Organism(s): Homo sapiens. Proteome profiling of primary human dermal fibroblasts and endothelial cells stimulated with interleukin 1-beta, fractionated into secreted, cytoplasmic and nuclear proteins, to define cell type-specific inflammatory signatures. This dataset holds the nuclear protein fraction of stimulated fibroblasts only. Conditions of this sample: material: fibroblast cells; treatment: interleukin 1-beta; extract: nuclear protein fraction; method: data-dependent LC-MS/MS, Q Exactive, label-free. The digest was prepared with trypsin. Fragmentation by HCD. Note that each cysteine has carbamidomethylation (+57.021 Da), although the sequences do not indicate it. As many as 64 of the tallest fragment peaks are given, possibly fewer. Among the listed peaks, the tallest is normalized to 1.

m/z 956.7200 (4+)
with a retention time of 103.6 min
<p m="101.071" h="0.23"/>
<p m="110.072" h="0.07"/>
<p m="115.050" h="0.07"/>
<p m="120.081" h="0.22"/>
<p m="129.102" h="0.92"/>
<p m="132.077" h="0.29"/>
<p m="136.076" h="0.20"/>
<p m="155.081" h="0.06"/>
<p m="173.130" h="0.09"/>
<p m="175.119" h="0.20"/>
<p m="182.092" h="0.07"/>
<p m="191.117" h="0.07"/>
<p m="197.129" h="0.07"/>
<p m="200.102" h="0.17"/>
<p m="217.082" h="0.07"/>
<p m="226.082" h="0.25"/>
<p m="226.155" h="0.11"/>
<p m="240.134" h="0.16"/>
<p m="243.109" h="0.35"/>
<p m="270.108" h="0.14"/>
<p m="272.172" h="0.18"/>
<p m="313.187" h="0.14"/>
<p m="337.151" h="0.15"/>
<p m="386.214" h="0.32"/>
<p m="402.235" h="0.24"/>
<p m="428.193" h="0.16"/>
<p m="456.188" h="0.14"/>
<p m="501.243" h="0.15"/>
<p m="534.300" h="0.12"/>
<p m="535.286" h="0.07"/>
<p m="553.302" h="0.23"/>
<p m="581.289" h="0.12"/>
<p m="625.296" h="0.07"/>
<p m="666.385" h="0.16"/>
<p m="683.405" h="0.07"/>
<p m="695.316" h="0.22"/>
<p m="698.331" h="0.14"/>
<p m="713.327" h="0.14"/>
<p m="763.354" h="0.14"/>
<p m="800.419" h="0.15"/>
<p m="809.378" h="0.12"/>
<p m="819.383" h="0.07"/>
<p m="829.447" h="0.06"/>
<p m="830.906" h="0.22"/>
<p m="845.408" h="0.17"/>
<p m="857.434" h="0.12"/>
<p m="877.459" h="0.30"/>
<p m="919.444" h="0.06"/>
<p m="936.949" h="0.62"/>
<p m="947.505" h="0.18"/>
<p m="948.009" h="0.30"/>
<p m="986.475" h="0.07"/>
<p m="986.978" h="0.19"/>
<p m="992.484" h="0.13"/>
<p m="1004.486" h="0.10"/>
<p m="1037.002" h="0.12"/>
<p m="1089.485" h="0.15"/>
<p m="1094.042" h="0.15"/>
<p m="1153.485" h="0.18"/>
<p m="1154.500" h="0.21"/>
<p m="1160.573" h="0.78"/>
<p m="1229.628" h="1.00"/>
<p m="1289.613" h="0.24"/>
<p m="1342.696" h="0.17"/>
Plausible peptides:
#1 NQKPKPENQDESELLTVPDGWKEPAFSKEDNPR selected as M+1 (90%)
Modifications: none | Monoisotopic mass: 3821.8497 Da | Protein: KRR1 small subunit processome component homolog (KRR1, Q13601) | Protein positions: 20-52 | Order not shown by the fragments: N1-Q2, K3-S12, E13-L14, P18-D19, G20-K22, P24-A25, S27-E29
Explained peaks:
<p m="101.071" h="0.23"/> <Imm-Q>
<p m="110.072" h="0.07"/> <n/a>
<p m="115.050" h="0.07"/> <n/a>
<p m="120.081" h="0.22"/> <Imm-F>
<p m="129.102" h="0.92"/> <n/a>
<p m="132.077" h="0.29"/> <n/a>
<p m="136.076" h="0.20"/> <n/a>
<p m="155.081" h="0.06"/> <n/a>
<p m="173.130" h="0.09"/> <n/a>
<p m="175.119" h="0.20"/> <y1>
<p m="182.092" h="0.07"/> <n/a>
<p m="191.117" h="0.07"/> <n/a>
<p m="197.129" h="0.07"/> <n/a>
<p m="200.102" h="0.17"/> <n/a>
<p m="217.082" h="0.07"/> <n/a>
<p m="226.082" h="0.25"/> <b2-NH3>
<p m="226.155" h="0.11"/> <n/a>
<p m="240.134" h="0.16"/> <n/a>
<p m="243.109" h="0.35"/> <b2>
<p m="270.108" h="0.14"/> <int. PDG>
<p m="272.172" h="0.18"/> <y2>
<p m="313.187" h="0.14"/> <n/a>
<p m="337.151" h="0.15"/> <n/a>
<p m="386.214" h="0.32"/> <y3>
<p m="402.235" h="0.24"/> <n/a>
<p m="428.193" h="0.16"/> <n/a>
<p m="456.188" h="0.14"/> <int. PDGW>
<p m="501.243" h="0.15"/> <y4>
<p m="534.300" h="0.12"/> <n/a>
<p m="535.286" h="0.07"/> <n/a>
<p m="553.302" h="0.23"/> <n/a>
<p m="581.289" h="0.12"/> <b10-H2O(2+)>
<p m="625.296" h="0.07"/> <n/a>
<p m="666.385" h="0.16"/> <n/a>
<p m="683.405" h="0.07"/> <n/a>
<p m="695.316" h="0.22"/> <n/a>
<p m="698.331" h="0.14"/> <b12(2+)>
<p m="713.327" h="0.14"/> <int. PDGWKE>
<p m="763.354" h="0.14"/> <n/a>
<p m="800.419" h="0.15"/> <n/a>
<p m="809.378" h="0.12"/> <n/a>
<p m="819.383" h="0.07"/> <b14(2+)>
<p m="829.447" h="0.06"/> <n/a>
<p m="830.906" h="0.22"/> <y14(2+)>
<p m="845.408" h="0.17"/> <y7>
<p m="857.434" h="0.12"/> <n/a>
<p m="877.459" h="0.30"/> <n/a>
<p m="919.444" h="0.06"/> <n/a>
<p m="936.949" h="0.62"/> <y16(2+)>
<p m="947.505" h="0.18"/> <n/a>
<p m="948.009" h="0.30"/> <n/a>
<p m="986.475" h="0.07"/> <y17(2+)>
<p m="986.978" h="0.19"/> <y17(2+) M+1>
<p m="992.484" h="0.13"/> <y8>
<p m="1004.486" h="0.10"/> <n/a>
<p m="1037.002" h="0.12"/> <y18(2+)>
<p m="1089.485" h="0.15"/> <n/a>
<p m="1094.042" h="0.15"/> <n/a>
<p m="1153.485" h="0.18"/> <n/a>
<p m="1154.500" h="0.21"/> <n/a>
<p m="1160.573" h="0.78"/> <y10>
<p m="1229.628" h="1.00"/> <n/a>
<p m="1289.613" h="0.24"/> <y11>
<p m="1342.696" h="0.17"/> <n/a>